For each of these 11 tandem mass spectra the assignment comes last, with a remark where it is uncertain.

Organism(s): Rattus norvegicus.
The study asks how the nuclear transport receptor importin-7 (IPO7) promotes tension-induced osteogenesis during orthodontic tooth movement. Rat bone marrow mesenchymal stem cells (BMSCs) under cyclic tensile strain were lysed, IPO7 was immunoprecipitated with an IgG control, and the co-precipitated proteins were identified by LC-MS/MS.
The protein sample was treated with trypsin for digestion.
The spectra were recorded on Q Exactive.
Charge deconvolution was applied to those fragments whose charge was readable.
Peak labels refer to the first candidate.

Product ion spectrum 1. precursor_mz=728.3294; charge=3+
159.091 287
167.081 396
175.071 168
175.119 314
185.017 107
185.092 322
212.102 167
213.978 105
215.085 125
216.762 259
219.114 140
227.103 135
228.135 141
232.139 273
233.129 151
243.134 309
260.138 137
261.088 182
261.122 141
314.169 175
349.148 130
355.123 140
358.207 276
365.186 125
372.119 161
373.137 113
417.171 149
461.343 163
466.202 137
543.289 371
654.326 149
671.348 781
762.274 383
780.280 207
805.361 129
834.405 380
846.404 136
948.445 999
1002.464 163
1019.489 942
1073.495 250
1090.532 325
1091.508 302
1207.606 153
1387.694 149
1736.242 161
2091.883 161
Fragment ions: y1+ = 175.119 | y2+ = 232.139 | y5+ = 543.289 | y6+ = 671.348 | y7+ = 834.405 | y8+ = 948.445 | y9+ = 1019.489 | y10+ = 1090.532 | b2+ = 261.088 | b6+ = 780.280 | y6-NH3+ = 654.326 | y9-NH3+ = 1002.464 | y10-NH3+ = 1073.495 | b3-H2O+ = 372.119 | b6-H2O+ = 762.274 | int. FA = 219.114 | int. LE = 243.134 | int. ALE = 314.169 | int. ANY = 349.148
Rank 1: EMEENFALEAANYQD[Dehydrated]TIGR
Assignment confidence: 65%
Other candidates: EMEENFALEAANYQDT[Dehydrated]IGR [20%]
Localization is not certain.

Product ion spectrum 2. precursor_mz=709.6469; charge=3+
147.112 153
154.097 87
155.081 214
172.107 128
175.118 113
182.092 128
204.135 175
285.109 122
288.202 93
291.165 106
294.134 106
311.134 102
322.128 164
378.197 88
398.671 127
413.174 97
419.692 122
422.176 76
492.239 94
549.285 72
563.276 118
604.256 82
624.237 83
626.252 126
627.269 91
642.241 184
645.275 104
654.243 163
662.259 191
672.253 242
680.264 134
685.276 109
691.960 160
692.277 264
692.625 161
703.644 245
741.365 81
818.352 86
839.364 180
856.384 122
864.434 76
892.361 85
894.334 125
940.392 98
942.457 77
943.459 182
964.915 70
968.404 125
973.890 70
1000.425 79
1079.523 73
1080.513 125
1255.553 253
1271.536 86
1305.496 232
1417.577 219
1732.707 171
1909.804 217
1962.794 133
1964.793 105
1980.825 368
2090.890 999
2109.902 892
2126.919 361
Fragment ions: y1+ = 147.112 | y2+ = 204.135 | y3+ = 291.165 | y4+ = 378.197 | y5+ = 492.239 | y6+ = 563.276 | y8++ = 422.176 | y12+ = 1271.536 | b6+ = 741.365 | b7+ = 856.384 | b14++ = 818.352 | b18+ = 1980.825 | y8-H2O++ = 413.174 | y12-H2O++ = 627.269 | y13-NH3++ = 685.276 | y17-H2O+ = 1909.804 | b2-H2O+ = 182.092 | b3-NH3+ = 311.134 | b7-NH3+ = 839.364 | b7-H2O++ = 419.692 | b8-NH3+ = 968.404 | b9-H2O+ = 1080.513 | b15-NH3+ = 1732.707 | b18-H2O+ = 1962.794 | a2+ = 172.107 | precursor-H2O+++ = 703.644 | precursor+ = 2126.919
Rank 1: QAQQERDELADEIANSSGK plus a calcium ion in place of two protons (+37.947 Da), site not determined
Assignment confidence: 90%

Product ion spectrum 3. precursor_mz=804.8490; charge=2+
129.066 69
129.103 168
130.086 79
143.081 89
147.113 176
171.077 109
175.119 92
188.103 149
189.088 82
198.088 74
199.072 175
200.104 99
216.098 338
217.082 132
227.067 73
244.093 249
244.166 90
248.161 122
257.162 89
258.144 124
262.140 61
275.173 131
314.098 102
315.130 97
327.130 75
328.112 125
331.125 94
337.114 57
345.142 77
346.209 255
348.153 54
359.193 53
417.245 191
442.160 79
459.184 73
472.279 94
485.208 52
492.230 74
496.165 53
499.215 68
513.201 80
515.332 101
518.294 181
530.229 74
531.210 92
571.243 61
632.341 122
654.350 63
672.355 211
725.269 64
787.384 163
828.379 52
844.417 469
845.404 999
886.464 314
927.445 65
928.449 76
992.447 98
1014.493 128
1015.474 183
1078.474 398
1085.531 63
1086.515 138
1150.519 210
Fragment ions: y1+ = 147.113 | y2+ = 275.173 | y3+ = 346.209 | y4+ = 417.245 | y5+ = 518.294 | y6+ = 632.341 | y8+ = 844.417 | b2+ = 216.098 | b3+ = 331.125 | b4+ = 459.184 | y1-H2O+ = 129.103 | y1-NH3+ = 130.086 | y2-H2O+ = 257.162 | y2-NH3+ = 258.144 | y10-CH4SO+ = 1014.493 | y11-CH4SO+ = 1085.531 | b2-H2O+ = 198.088 | b2-NH3+ = 199.072 | b3-NH3+ = 314.098 | b4-NH3+ = 442.160 | a2+ = 188.103 | int. DQA = 315.130 | int. PDN = 327.130 | int. TDQ = 345.142 | int. PDNTA = 499.215
Rank 1: NTDQASM[Oxidation]PDNTAAQK via the M+1 peak
Assignment confidence: 50%
Other candidates: NTDQASM[Oxidation]PDN[Deamidated]TAAQK [20%]
A deamidated peptide is hard to tell from a heavier isotope of the unmodified one.

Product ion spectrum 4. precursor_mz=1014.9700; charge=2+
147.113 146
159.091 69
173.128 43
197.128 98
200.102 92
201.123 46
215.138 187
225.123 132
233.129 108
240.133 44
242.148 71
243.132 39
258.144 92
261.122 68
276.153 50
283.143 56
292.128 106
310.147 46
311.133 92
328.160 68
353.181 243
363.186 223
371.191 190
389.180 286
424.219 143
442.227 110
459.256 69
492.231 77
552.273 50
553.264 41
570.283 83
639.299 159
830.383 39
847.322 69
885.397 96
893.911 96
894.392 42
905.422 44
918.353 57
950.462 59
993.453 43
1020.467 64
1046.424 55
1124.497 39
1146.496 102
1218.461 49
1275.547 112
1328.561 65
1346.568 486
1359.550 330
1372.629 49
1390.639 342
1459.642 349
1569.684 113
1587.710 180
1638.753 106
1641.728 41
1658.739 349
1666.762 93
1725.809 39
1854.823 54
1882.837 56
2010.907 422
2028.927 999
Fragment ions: y1+ = 147.113 | y2+ = 276.153 | y3+ = 363.186 | y4+ = 492.231 | y5+ = 639.299 | y9+ = 1146.496 | y10+ = 1275.547 | y11+ = 1346.568 | y12+ = 1459.642 | y13+ = 1587.710 | y14+ = 1658.739 | y15++ = 893.911 | y16++ = 950.462 | b2+ = 243.132 | b3+ = 371.191 | b4+ = 442.227 | b5+ = 570.283 | b12+ = 1390.639 | b14+ = 1666.762 | b16+ = 1882.837 | y2-H2O+ = 258.144 | y11-H2O+ = 1328.561 | y13-H2O+ = 1569.684 | y14-NH3+ = 1641.728 | y15-NH3++ = 885.397 | b2-H2O+ = 225.123 | b3-H2O+ = 353.181 | b4-H2O+ = 424.219 | b5-H2O+ = 552.273 | b5-NH3+ = 553.264 | b12-H2O+ = 1372.629 | a2+ = 215.138 | a14+ = 1638.753 | a16+ = 1854.823 | precursor+ = 2028.927 | int. QA = 200.102 | int. LQ = 242.148 | int. QAQ = 328.160
Rank 1: ELQAQIAELQEDFESEK + a sodium ion in place of a proton (+21.982 Da) (site open)
Assignment confidence: 90%

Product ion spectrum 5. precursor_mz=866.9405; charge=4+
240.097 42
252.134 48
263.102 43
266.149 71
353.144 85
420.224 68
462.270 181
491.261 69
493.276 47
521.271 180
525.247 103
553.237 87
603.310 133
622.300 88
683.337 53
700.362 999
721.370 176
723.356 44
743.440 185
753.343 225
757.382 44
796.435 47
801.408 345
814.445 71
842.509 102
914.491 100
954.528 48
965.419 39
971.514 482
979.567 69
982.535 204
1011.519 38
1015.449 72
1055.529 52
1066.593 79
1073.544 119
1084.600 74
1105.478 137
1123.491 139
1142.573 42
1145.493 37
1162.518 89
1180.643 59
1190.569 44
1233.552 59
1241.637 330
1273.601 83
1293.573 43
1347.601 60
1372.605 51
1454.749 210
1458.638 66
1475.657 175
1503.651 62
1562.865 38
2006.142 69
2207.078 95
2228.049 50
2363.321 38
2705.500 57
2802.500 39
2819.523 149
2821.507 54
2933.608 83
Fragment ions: y5+ = 603.310 | y6+ = 700.362 | y7+ = 801.408 | y8+ = 914.491 | y9+ = 971.514 | y10+ = 1084.600 | y14+ = 1454.749 | b6+ = 525.247 | b7+ = 622.300 | b8+ = 721.370 | b12+ = 1073.544 | b14+ = 1241.637 | y6-NH3+ = 683.337 | y10-H2O+ = 1066.593 | b12-H2O+ = 1055.529 | int. PPG = 252.134 | int. PPA = 266.149 | int. PAPPG = 420.224 | int. PPAPV = 462.270 | int. PPGPAA = 491.261 | int. PPGTPA = 521.271
Rank 1: GAMPPAPVPPGTPAPPGPAAMM[Oxidation]PDGTLGLTPPTTER via the M+1 peak
Assignment confidence: 35%
Other candidates: GAMPPAPVPPGTPAPPGPAAM[Oxidation]MPDGTLGLTPPTTER via the M+1 peak [35%]; GAMPPAPVPPGTPAPP[Oxidation]GPAAMMPDGTLGLTPPTTER via the M+1 peak [20%]
Localization is not certain.

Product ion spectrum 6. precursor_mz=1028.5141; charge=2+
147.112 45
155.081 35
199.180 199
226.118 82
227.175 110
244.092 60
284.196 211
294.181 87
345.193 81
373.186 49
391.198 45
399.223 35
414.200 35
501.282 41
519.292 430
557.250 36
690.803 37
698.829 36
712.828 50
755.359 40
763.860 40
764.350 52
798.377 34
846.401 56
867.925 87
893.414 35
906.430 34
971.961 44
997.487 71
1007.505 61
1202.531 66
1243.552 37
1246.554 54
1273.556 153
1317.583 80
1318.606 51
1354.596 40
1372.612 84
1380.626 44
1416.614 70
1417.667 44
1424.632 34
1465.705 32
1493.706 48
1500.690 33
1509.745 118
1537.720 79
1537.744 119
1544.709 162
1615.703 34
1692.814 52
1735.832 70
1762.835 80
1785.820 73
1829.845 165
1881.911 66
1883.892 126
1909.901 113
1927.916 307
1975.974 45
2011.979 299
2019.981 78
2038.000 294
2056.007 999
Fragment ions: y1+ = 147.112 | y2+ = 294.181 | y5+ = 519.292 | y12+ = 1246.554 | y13+ = 1317.583 | y15+ = 1544.709 | y18+ = 1829.845 | y19++ = 971.961 | b2+ = 227.175 | b3+ = 284.196 | b14+ = 1424.632 | b15+ = 1537.744 | b18+ = 1762.835 | b19+ = 1909.901 | y15-H2O++ = 763.860 | y15-NH3++ = 764.350 | y18-H2O++ = 906.430 | a2+ = 199.180 | a19+ = 1881.911 | precursor+ = 2056.007 | int. PGA = 226.118 | int. PGAF = 373.186 | int. IGLD = 399.223 | int. GLDQ = 414.200
Rank 1: IIGLDQVAGMSETALPGAFK with a potassium ion in place of a proton (+37.956 Da) (unlocalised)
Assignment confidence: 90%

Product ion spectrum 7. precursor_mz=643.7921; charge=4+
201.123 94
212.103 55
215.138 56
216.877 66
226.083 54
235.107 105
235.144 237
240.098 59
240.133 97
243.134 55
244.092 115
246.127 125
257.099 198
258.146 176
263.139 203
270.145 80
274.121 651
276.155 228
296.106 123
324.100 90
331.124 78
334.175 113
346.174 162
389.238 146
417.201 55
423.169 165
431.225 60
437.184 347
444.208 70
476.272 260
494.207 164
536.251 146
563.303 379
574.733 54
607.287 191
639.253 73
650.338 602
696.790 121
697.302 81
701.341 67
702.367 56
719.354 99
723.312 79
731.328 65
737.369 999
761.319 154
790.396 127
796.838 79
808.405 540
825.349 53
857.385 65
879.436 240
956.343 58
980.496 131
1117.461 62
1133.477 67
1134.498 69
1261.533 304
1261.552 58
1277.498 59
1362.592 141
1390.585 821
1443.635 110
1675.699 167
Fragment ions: y2+ = 276.155 | y3+ = 389.238 | y4+ = 476.272 | y5+ = 563.303 | y6+ = 650.338 | y7+ = 737.369 | y8+ = 808.405 | y9+ = 879.436 | y10+ = 980.496 | b2+ = 274.121 | b3+ = 437.184 | b4+ = 536.251 | b5+ = 607.287 | b7+ = 857.385 | b9+ = 1133.477 | b10+ = 1261.552 | b11+ = 1390.585 | y2-H2O+ = 258.146 | y7-H2O+ = 719.354 | y8-H2O+ = 790.396 | y9-H2O++ = 431.225 | b6-H2O+ = 702.367 | b14-H2O+ = 1675.699 | a2+ = 246.127 | a11+ = 1362.592 | int. SL = 201.123 | int. LE-CO = 215.138 | int. YV-CO = 235.144 | int. LE = 243.134 | int. YV = 263.139 | int. C[Carbamidomethyl]Y-CO = 296.106 | int. C[Carbamidomethyl]Y = 324.100 | int. YVA = 334.175 | int. C[Carbamidomethyl]YV = 423.169 | int. C[Carbamidomethyl]YVA = 494.207
Rank 1: LC[Carbamidomethyl]YVALDFEQEMATAASSSSLEK with a sodium ion in place of a proton (+21.982 Da) (unlocalised)
Assignment confidence: 90%

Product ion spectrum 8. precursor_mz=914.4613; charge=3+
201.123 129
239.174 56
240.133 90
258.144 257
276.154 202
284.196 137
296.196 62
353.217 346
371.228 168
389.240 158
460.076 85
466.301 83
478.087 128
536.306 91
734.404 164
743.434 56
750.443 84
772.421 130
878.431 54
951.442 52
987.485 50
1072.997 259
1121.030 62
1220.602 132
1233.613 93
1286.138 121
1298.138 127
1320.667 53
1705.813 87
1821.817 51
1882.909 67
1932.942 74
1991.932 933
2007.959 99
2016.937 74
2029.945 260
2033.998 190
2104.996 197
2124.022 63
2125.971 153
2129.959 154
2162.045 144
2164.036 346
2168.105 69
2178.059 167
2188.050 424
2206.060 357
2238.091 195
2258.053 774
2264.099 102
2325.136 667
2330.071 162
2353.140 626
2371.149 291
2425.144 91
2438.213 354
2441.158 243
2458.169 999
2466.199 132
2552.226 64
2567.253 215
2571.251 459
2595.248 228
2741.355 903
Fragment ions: y2+ = 276.154 | y3+ = 389.240 | y4+ = 536.306 | y6+ = 750.443 | y12+ = 1320.667 | y17+ = 2007.959 | y18++ = 1072.997 | y19+ = 2258.053 | y20+ = 2371.149 | y21+ = 2458.169 | y22+ = 2571.251 | y22++ = 1286.138 | b3+ = 284.196 | b4+ = 371.228 | b7+ = 734.404 | b18+ = 1991.932 | b19+ = 2104.996 | b20+ = 2206.060 | b21+ = 2353.140 | b22+ = 2466.199 | b22++ = 1233.613 | b23+ = 2595.248 | b23++ = 1298.138 | y2-H2O+ = 258.144 | y19-NH3++ = 1121.030 | y21-NH3+ = 2441.158 | b4-H2O+ = 353.217 | b5-H2O+ = 466.301 | b20-H2O+ = 2188.050 | a20+ = 2178.059 | a21+ = 2325.136 | a22+ = 2438.213 | a23+ = 2567.253 | precursor+ = 2741.355 | int. IS = 201.123
Rank 1: GIISILDEEC[Carbamidomethyl]LRPGEATDLTFLEK + a sodium ion in place of a proton (+21.982 Da) (site open)
Assignment confidence: 90%

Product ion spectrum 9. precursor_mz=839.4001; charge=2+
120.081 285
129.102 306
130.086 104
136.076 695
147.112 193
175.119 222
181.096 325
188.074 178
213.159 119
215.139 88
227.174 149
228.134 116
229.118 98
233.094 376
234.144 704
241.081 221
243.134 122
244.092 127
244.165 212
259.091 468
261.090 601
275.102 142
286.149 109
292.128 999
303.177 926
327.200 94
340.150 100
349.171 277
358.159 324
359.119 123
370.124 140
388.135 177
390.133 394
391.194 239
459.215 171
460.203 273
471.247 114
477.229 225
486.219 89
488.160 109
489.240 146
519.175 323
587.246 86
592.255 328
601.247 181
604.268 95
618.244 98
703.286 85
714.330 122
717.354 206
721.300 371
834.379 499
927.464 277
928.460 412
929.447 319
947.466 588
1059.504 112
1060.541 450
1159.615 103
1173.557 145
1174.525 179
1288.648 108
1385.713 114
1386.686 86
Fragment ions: y1+ = 147.112 | y2+ = 234.144 | y3+ = 349.171 | y4+ = 477.229 | y5+ = 592.255 | y6+ = 721.300 | y7+ = 834.379 | y8+ = 947.466 | y9+ = 1060.541 | y10+ = 1159.615 | y11+ = 1288.648 | b2+ = 261.090 | b3+ = 390.133 | b4+ = 519.175 | b5+ = 618.244 | y1-H2O+ = 129.102 | y1-NH3+ = 130.086 | y4-H2O+ = 459.215 | y4-NH3+ = 460.203 | y6-H2O+ = 703.286 | y8-H2O+ = 929.447 | a2+ = 233.094 | int. VL = 213.159 | int. LE-CO = 215.139 | int. LL = 227.174 | int. EV = 229.118 | int. EE-H2O = 241.081 | int. LE = 243.134 | int. DQ = 244.092 | int. EE = 259.091 | int. EEV-H2O = 340.150 | int. EEV = 358.159 | int. DQN[Deamidated] = 359.119 | int. EEE-H2O = 370.124 | int. EEE = 388.135 | int. EEVL = 471.247 | int. LEDQ = 486.219 | int. EDQN[Deamidated] = 488.160
Rank 1: MEEEVLLLEDQN[Deamidated]SK
Assignment confidence: 99%
Intensity explained: 59%

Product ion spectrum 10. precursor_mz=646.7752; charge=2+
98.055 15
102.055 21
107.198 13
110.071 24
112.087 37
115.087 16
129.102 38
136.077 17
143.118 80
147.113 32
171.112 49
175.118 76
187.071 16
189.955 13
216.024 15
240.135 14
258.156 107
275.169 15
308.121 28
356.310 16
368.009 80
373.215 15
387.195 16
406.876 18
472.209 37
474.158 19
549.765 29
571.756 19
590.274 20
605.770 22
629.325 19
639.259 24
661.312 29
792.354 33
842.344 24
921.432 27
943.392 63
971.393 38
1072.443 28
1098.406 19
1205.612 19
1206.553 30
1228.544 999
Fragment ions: y1+ = 175.118 | b2+ = 171.112 | b3+ = 308.121 | b7+ = 842.344 | b8+ = 971.393 | y2-CH4SO+ = 258.156 | y3-CH4SO+ = 387.195 | y7-CH4SO+ = 921.432 | a2+ = 143.118 | a8+ = 943.392 | E immonium = 102.055 | R-NH3 immonium = 112.087 | Y immonium = 136.077
Rank 1: LGDLYEEEM[Oxidation]R + a sodium ion in place of a proton (+21.982 Da) (site open)
Assignment confidence: 40%

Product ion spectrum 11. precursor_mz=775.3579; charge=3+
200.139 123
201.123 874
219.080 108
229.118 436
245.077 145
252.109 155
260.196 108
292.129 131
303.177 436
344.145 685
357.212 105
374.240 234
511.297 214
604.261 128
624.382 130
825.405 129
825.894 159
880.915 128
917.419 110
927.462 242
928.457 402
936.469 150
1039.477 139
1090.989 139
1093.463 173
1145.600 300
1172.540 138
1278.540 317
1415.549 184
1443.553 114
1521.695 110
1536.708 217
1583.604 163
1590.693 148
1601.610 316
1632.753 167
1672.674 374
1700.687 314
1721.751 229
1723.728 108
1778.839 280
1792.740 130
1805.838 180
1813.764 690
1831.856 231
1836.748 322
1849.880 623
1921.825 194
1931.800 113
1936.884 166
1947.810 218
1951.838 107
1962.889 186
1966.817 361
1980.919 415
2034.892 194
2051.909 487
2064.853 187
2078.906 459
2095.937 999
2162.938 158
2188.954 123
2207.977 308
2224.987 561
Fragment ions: y2+ = 260.196 | y3+ = 374.240 | y4+ = 511.297 | y5+ = 624.382 | y13+ = 1536.708 | y14++ = 825.405 | y15+ = 1778.839 | y16+ = 1849.880 | y17+ = 1980.919 | y18+ = 2095.937 | y19+ = 2224.987 | b2+ = 229.118 | b3+ = 344.145 | b12+ = 1443.553 | b14+ = 1601.610 | b15+ = 1700.687 | b16+ = 1813.764 | b18+ = 2064.853 | y3-NH3+ = 357.212 | y15-H2O++ = 880.915 | y16-H2O+ = 1831.856 | y18-NH3+ = 2078.906 | y18-H2O++ = 1039.477 | y19-NH3+ = 2207.977 | b14-H2O+ = 1583.604 | a2+ = 201.123 | a12+ = 1415.549 | a15+ = 1672.674 | int. ED = 245.077 | int. HN = 252.109
Rank 1: VEDMAELTC[Carbamidomethyl]LNEASVLHNLK with a calcium ion in place of two protons (+37.947 Da) (unlocalised)
Assignment confidence: 90%